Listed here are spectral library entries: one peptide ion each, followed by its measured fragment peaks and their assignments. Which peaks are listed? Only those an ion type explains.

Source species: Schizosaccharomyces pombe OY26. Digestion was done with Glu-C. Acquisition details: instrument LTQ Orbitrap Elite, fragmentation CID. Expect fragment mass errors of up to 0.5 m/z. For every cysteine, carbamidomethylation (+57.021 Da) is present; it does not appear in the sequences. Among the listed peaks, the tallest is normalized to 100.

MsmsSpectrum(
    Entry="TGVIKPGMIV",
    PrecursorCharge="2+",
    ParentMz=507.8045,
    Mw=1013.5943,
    peak_mz=[159.1, 230.1, 231.1, 258.1, 343.2, 371.2, 372.1, 428.8, 449.3, 471.3, 516.3, 517.2, 626.3, 644.4, 645.4, 653.5, 739.5, 757.5, 758.5, 784.4, 785.4, 856.5, 857.5, 897.5, 898.5, 913.6],
    abundance=[6, 3, 13, 40, 13, 37, 3, 16, 21, 2, 16, 3, 4, 52, 9, 2, 4, 100, 20, 87, 13, 13, 2, 38, 10, 3],
    label=["b2", "a3", "y2", "b3", "a4", "b4", "b4 isotope", "y8^2", "b9^2", "a5", "y5", "y5 isotope", "y6-18", "y6", "y6 isotope", "b7", "y7-18", "y7", "y7 isotope", "b8", "b8 isotope", "y8", "y8 isotope", "b9", "b9 isotope", "y9"]
)
ID confidence: 99%

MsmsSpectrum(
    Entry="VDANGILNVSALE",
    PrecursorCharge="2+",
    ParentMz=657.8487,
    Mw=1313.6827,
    peak_mz=[261.2, 400.3, 419.2, 552.2, 570.3, 571.3, 666.3, 667.4, 683.4, 684.4, 745.4, 746.6, 780.5, 878.6, 879.5, 880.6, 896.4, 965.5, 983.4, 1036.7, 1037.6, 1054.5, 1055.5, 1150.8, 1167.6, 1168.8],
    abundance=[17, 5, 23, 9, 38, 7, 15, 7, 18, 4, 100, 23, 7, 4, 13, 5, 28, 4, 7, 5, 10, 34, 15, 5, 20, 14],
    label=["y2", "b4", "y4", "b6-18", "b6", "b6 isotope", "b7-17", "b7-17 isotope", "b7", "b7 isotope", "y7", "y7 isotope", "b8-17", "b9-18", "b9-17", "b9-17 isotope", "b9", "b10-18", "b10", "b11-18", "b11-17", "b11", "b11 isotope", "b12-17", "b12", "b12 isotope"]
)
ID confidence: 99%

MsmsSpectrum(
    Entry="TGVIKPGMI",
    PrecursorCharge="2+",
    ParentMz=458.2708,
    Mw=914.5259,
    peak_mz=[158.9, 230.3, 258.1, 343.2, 371.2, 372.3, 379.3, 417.2, 418.2, 499.3, 500.2, 545.3, 546.4, 658.4, 659.4, 757.5, 758.4, 784.4, 785.4, 814.6, 815.4],
    abundance=[9, 3, 31, 8, 13, 1, 28, 17, 3, 4, 2, 44, 9, 100, 20, 16, 6, 20, 6, 6, 1],
    label=["b2", "a3", "b3", "a4", "b4", "b4 isotope", "y7^2", "y4", "y4 isotope", "b5", "b5 isotope", "y5", "y5 isotope", "y6", "y6 isotope", "y7", "y7 isotope", "b8", "b8 isotope", "y8", "y8 isotope"]
)
ID confidence: 99%

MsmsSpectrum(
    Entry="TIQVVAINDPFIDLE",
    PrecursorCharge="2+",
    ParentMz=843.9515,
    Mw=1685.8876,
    peak_mz=[343.2, 376.2, 424.4, 442.3, 443.3, 489.3, 513.5, 523.3, 524.5, 541.4, 594.4, 612.4, 613.4, 707.5, 725.5, 726.5, 733.4, 734.4, 848.4, 945.5, 954.6, 962.5, 963.5, 1057.6, 1075.6, 1076.6, 1129.6, 1146.6, 1147.6, 1198.7, 1245.7, 1246.7, 1311.8, 1426.9],
    abundance=[10, 7, 6, 20, 5, 4, 7, 18, 6, 37, 31, 42, 20, 24, 53, 23, 29, 10, 5, 6, 9, 100, 59, 4, 81, 56, 4, 92, 74, 7, 16, 13, 21, 14],
    label=["b3", "y3", "b4-18", "b4", "b4 isotope", "y4", "a5", "b5-18", "b5-18 isotope", "b5", "b6-18", "b6", "b6 isotope", "b7-18", "b7", "b7 isotope", "y6", "y6 isotope", "y7", "y8-17", "b9", "y8", "y8 isotope", "y9-18", "y9", "y9 isotope", "y10-17", "y10", "y10 isotope", "b11", "y11", "y11 isotope", "b12", "b13"]
)
ID confidence: 99%